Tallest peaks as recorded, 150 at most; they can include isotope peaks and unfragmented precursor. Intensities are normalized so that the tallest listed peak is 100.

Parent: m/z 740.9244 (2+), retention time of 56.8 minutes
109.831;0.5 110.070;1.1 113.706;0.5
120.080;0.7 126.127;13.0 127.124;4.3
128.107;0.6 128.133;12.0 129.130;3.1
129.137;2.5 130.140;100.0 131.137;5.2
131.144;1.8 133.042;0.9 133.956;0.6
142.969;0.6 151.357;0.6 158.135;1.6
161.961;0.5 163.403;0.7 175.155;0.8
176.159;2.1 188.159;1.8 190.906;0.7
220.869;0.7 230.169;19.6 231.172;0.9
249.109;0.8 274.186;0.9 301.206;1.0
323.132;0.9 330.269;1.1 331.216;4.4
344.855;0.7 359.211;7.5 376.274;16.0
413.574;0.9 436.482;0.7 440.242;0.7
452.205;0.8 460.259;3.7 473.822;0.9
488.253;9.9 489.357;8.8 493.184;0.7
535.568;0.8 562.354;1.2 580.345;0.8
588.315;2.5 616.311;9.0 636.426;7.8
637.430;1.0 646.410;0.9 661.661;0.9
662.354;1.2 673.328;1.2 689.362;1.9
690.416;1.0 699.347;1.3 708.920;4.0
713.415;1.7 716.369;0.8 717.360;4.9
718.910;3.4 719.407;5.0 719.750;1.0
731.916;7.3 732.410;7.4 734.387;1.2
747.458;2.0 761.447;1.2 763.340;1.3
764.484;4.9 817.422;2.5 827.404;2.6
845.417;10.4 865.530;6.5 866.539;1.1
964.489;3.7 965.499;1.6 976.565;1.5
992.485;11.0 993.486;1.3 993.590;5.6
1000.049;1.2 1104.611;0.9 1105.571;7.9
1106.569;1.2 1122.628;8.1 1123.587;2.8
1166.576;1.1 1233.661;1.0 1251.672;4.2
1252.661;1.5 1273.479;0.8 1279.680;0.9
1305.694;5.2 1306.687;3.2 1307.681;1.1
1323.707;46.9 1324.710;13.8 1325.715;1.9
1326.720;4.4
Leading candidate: (tmt)-EEQTQFLK(tmt), probability 0.99
Mods: a TMT 6/10/11-plex tag on the N-terminus and a TMT 6/10/11-plex tag on K8
Formula: C61[13C]8H111N13[15N]2O20
Monoisotopic mass: 1479.8339 Da
Explained intensity: 70%
From protein: Very long-chain specific acyl-CoA dehydrogenase, mitochondrial (ACADVL, A0ABI7XNW4)
Species: Felis catus
Neutral mass: 1479.834 Da
Specificity: one end was not made by the enzyme
Residues the ladder does not order: none
What each peak is: y_1+ = 376.274 | y_2+ = 489.357 | y_3+ = 636.426 | y_4+ = 764.484 | y_5+ = 865.530 | y_6+ = 993.590 | y_7+ = 1122.628 | b_1+ = 359.211 | b_2+ = 488.253 | b_3+ = 616.311 | b_4+ = 717.360 | b_5+ = 845.417 | b_6+ = 992.485 | b_7+ = 1105.571 | y_4-NH3+ = 747.458 | y_6-NH3+ = 976.565 | y_7-H2O+ = 1104.611 | b_4-H2O+ = 699.347 | b_5-H2O+ = 827.404 | a_1+ = 331.216 | a_2+ = 460.259 | a_3+ = 588.315 | a_4+ = 689.362 | a_5+ = 817.422 | a_6+ = 964.489 | parent-H2O++ = 731.916 | parent-NH3++ = 732.410 | F immonium = 120.080 | intact tag = 230.169 | reporter = 126.127 | reporter = 127.124 | reporter = 128.133 | reporter = 129.130 | reporter = 129.137 | reporter = 130.140 | reporter = 131.137 | reporter = 131.144 | intact tag isotope = 231.172 | y_3+ isotope = 637.430 | y_5+ isotope = 866.539 | a_6+ isotope = 965.499 | b_6+ isotope = 993.486 | b_7+ isotope = 1106.569

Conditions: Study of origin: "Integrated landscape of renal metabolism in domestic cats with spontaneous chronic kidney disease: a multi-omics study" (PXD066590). The sample was sourced from Felis catus. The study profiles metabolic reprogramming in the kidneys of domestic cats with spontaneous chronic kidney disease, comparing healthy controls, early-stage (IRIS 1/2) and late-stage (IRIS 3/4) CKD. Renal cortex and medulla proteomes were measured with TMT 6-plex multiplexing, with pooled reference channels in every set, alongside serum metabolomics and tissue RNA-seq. Conditions of this sample: material: kidney cortex. The sample was digested using trypsin. Recorded on Orbitrap Fusion Lumos.